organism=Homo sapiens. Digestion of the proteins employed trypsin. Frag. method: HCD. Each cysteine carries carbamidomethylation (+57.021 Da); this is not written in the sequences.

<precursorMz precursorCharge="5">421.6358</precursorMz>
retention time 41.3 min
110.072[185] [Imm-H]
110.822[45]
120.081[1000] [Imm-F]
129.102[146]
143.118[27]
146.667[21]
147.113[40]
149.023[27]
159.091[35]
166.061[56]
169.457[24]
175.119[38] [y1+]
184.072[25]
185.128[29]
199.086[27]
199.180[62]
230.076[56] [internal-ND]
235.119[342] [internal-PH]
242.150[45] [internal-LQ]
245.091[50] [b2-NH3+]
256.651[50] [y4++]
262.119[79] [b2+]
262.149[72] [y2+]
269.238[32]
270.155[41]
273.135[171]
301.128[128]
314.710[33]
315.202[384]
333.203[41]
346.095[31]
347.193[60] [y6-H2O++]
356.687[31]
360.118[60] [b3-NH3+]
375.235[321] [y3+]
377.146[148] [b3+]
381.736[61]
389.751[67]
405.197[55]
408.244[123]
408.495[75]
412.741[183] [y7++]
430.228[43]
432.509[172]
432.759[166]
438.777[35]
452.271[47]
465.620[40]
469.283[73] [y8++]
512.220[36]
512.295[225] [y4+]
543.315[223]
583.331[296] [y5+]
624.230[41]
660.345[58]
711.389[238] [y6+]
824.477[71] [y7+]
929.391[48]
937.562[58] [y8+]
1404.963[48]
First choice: FNDPHVKTNLLLQAHLSR picked at isotope +1, 0.90
Theoretical neutral mass: 2102.1385 Da
Protein match: U5 small nuclear ribonucleoprotein 200 kDa helicase (SNRNP200, O75643)
Residues: 1884-1901
Observed mass: 2103.143 Da (M+1 peak)
Order taken from the database: F1-N2, P4-L10